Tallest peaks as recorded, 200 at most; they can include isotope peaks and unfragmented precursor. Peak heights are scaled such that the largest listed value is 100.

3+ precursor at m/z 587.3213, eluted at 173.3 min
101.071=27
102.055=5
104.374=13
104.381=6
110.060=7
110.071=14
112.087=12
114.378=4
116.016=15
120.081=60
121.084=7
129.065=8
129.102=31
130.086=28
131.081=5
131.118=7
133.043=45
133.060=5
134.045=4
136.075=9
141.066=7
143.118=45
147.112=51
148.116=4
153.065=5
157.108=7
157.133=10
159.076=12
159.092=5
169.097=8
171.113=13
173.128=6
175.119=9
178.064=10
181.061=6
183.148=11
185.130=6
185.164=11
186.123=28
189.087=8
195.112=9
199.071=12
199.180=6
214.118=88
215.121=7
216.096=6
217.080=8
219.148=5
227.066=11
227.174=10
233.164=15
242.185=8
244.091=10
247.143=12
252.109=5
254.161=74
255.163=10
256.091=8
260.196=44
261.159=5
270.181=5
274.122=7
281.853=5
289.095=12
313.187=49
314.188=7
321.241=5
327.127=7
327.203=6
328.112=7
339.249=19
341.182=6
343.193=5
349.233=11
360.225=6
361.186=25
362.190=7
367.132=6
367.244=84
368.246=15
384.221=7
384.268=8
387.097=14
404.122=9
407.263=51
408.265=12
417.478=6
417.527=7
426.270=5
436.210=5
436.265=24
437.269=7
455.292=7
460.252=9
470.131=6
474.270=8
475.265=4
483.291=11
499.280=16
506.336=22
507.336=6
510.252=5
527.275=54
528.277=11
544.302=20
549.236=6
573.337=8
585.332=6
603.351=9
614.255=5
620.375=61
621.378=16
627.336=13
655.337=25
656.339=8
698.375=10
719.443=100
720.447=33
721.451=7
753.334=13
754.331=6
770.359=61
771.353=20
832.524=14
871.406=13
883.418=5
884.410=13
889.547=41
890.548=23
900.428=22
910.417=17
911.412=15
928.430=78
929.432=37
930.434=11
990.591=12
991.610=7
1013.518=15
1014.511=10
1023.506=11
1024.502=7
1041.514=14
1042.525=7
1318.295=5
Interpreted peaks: 147.112 y1+, 260.196 y2+, 407.263 y3+, 506.336 y4+, 620.375 y5+, 719.443 y6+, 360.225 y6++, 832.524 y7+, 889.547 y8+, 990.591 y9+, 254.161 b2+, 367.244 b3+, 527.275 b4+, 655.337 b5+, 770.359 b6+, 871.406 b7+, 436.210 b7++, 928.430 b8+, 1041.514 b9+, 129.102 y1-H2O+, 130.086 y1-NH3+, 242.185 y2-H2O+, 603.351 y5-NH3+, 349.233 b3-H2O+, 175.119 b3-H2O++, 510.252 b4-NH3+, 753.334 b6-NH3+, 910.417 b8-H2O+, 1023.506 b9-H2O+, 339.249 a3+, 499.280 a4+, 627.336 a5+, 900.428 a8+, 1013.518 a9+, 131.081 TG-CO internal, 141.066 TG-H2O internal, 143.118 GI-CO internal, 159.076 TG internal, 171.113 GI internal, 186.123 VN-CO internal, 189.087 DT-CO internal, 199.071 DT-H2O internal, 214.118 VN internal, 216.096 QD-CO internal, 217.080 DT internal, 219.148 VF-CO internal, 233.164 FL-CO internal, 244.091 QD internal, 247.143 VF internal, 261.159 FL internal, 270.181 GIV internal, 274.122 LC[Carbamidomethyl] internal, 289.095 C[Carbamidomethyl]Q internal, 313.187 VNV internal, 327.203 IVN internal, 361.186 NVF internal, 384.221 GIVN internal, 404.122 C[Carbamidomethyl]QD internal, 426.270 IVNV internal, 460.252 VNVF internal, 474.270 NVFL internal, 614.255 PLC[Carbamidomethyl]QD internal, 101.071 imm(Q), 112.087 imm(R-NH3), 120.081 imm(F), 133.043 imm(C(cam)), 121.084 imm(F) iso1, 134.045 imm(C(cam)) iso1, 148.116 y1+ iso1, 215.121 VN internal iso1, 255.163 b2+ iso1, 314.188 VNV internal iso1, 362.190 NVF internal iso1, 368.246 b3+ iso1, 408.265 y3+ iso1, 507.336 y4+ iso1, 528.277 b4+ iso1, 621.378 y5+ iso1, 656.339 b5+ iso1, 720.447 y6+ iso1, 721.451 y6+ iso2, 754.331 b6-NH3+ iso1, 890.548 y8+ iso1, 929.432 b8+ iso1, 930.434 b8+ iso2, 1024.502 b9-H2O+ iso1, 1042.525 b9+ iso1
Leading candidate: RPLC[Carbamidomethyl]QDTGIVNVFLK (secure, 99%)
Modified residues: carbamidomethylation on C4; Molecular formula: C78H130N22O22S; Calculated mass: 1758.9451 Da; Precursor mass error: -1.7 ppm; Cleavages seen: 13 of 14; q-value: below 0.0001; Source protein: Fumarate hydratase class I (L490_3902, A0ABR4RAP3); Protein positions: 83-97; Species: Bordetella bronchiseptica

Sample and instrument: Species of origin: Bordetella bronchiseptica. French press lysis; ultracentrifugation into soluble and insoluble fractions; short SDS-PAGE stacking, one gel slice per sample, in-gel trypsin digestion; nanoLC C18 500 mm, 170 min gradient; Q Exactive HCD top-15 DDA. The sample: material: cells; medium: Stainer-Scholte medium. Digestion: trypsin. The instrument in this experiment was Q Exactive.